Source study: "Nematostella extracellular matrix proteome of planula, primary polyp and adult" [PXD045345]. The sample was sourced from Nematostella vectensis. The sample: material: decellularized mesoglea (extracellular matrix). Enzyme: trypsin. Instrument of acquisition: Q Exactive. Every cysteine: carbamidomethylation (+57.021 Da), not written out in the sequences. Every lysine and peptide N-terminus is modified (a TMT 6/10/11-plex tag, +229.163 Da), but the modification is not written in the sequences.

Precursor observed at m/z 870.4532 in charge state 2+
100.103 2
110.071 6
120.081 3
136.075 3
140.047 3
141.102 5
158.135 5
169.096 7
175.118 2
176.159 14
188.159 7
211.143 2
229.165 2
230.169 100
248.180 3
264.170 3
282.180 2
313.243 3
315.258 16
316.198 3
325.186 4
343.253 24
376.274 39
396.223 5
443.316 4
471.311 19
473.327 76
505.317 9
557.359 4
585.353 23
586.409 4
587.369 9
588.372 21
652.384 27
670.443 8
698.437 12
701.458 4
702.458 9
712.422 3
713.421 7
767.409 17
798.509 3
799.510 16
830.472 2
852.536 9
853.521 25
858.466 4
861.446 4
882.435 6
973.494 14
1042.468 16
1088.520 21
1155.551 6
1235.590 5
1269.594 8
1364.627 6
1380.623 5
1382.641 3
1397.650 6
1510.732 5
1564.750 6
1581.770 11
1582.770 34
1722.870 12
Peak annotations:
- imm. F, 120.08
- cleaved tag, 230.17
- a1, 315.26
- b1, 343.25
- y1, 376.27
- a2, 443.32
- b2, 471.31
- y2, 505.32
- a3, 557.36
- b3, 585.35
- y3, 652.38
- a4, 670.44
- b4, 698.44
- y4, 767.41
- a5, 830.47
- b5, 858.47
- parent-18^2, 861.45
- y5, 882.44
- b6, 973.49
- y6, 1042.47
- b7, 1088.52
- y7, 1155.55
- b8, 1235.59
- y8, 1269.59
- b9, 1364.63
- y9-17, 1380.62
- y9, 1397.65
Match: LQNICDDFEK
Probability correct: 0.99
Formula: C70[13C]8H124N16[15N]2O24S; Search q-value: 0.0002; Taxon: Nematostella vectensis